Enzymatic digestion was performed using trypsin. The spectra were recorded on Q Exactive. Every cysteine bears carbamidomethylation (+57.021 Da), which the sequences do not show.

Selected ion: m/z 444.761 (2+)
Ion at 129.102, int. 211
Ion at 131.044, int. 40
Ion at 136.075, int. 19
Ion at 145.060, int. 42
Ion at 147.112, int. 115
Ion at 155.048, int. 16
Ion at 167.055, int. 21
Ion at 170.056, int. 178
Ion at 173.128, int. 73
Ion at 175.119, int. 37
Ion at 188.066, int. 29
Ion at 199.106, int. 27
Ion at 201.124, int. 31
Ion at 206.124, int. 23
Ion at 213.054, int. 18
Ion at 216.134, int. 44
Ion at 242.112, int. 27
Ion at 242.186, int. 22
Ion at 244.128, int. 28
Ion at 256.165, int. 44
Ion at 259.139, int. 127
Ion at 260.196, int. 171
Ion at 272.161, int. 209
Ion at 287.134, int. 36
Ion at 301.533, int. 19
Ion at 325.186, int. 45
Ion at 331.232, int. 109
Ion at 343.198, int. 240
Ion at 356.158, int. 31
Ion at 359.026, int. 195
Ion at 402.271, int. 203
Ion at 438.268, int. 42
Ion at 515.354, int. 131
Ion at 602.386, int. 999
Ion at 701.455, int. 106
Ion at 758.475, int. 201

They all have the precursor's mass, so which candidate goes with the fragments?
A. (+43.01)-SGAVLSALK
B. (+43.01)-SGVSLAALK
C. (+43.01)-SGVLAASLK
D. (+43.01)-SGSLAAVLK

B; (+43.01)-SGVSLAALK.

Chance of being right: 90%
Assignments:
129.102	y1-H2O
131.044	b1
147.112	y1
170.056	b2-H2O
173.128	int. SL-CO
188.066	b2
201.124	int. SL
242.186	y2-H2O
244.128	int. GVS
256.165	int. LAA
259.139	a3
260.196	y2
272.161	int. SLA
287.134	b3
331.232	y3
343.198	int. SLAA
356.158	b4-H2O
402.271	y4
515.354	y5
602.386	y6
701.455	y7
758.475	y8